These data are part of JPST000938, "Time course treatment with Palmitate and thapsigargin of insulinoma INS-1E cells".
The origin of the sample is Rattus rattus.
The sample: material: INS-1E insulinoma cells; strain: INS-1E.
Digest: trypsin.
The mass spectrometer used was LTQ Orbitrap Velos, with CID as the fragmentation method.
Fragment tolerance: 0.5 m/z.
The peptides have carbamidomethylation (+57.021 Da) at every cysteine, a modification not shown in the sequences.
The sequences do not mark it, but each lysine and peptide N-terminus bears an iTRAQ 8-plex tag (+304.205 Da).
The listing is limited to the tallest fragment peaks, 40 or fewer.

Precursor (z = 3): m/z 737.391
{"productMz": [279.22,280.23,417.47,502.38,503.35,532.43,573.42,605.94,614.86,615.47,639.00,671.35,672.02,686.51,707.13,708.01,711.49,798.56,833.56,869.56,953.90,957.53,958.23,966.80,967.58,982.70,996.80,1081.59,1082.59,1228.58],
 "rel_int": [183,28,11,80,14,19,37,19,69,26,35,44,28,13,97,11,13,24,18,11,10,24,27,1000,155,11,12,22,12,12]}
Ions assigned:
* 966.80 = b12²⁺
* 279.22 = y2
* 707.13 = b10²⁺
* 671.35 = b9²⁺
* 957.53 = b12-H2O²⁺
* 798.56 = y4
* 1081.59 = b7
* 711.49 = y3
* 1082.59 = b7 isotope
* 1228.58 = b8
* 869.56 = y5
Possible peptides:
1. FQGEDTVM[+15.9949]IASKPY - high, 99%
Elemental formula: C85[13C]14H156N22[15N]2O30S | Theoretical neutral mass: 2209.1550 Da | Matched intensity: 70% | Source protein: Kinesin-1 heavy chain (Kif5b, Q2PQA9) | Position in protein: 33-46 | Observed mass: 2209.151 Da | Specificity: one end was not made by the enzyme | Order not fixed by the main ion series: F1-V7, P13-Y14